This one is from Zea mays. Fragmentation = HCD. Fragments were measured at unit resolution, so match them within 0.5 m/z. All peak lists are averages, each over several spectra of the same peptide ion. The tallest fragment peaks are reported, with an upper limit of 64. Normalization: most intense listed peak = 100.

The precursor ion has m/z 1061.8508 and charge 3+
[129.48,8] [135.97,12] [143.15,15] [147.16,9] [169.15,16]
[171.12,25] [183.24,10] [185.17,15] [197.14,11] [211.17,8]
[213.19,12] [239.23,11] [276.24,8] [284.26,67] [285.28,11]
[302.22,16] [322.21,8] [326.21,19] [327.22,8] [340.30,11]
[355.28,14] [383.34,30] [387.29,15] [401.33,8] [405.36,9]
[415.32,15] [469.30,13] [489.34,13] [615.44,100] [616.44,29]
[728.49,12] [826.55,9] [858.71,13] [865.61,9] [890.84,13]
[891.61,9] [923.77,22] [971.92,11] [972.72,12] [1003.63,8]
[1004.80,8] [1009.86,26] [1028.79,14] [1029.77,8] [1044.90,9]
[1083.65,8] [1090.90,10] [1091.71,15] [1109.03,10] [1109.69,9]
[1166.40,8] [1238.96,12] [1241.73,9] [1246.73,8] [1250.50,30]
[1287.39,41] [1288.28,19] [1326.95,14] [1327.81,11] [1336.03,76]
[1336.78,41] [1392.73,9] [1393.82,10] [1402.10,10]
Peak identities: 147.16 [y1 +K], 276.24 [y2 +E], 405.36 [y3 +E], 615.44 [y5 +PI], 728.49 [y6 +I], 865.61 [y7 +H], 1238.96 [y21 2+], 1287.39 [y22 2+ +P], 858.71 [y22 3+], 1336.03 [y23 2+ +P], 890.84 [y23 3+], 171.12 [b2 +AV], 284.26 [b3 +L], 383.34 [b4 +V], 387.29 [y3-H2O], 143.15 [a2], 616.44 [y5 M+1]
Proposed peptide: AVLVMPPPYSSELQESEMGSWHIPIEEK 90%
Modified residues: none; Elemental formula: C143H219N33O45S2; Calculated mass: 3182.5304 Da; Share of listed intensity explained: 45%; Bonds covered: 12 of 27; Order not fixed by the main ion series: A1-V2, P8-W21, P24-I25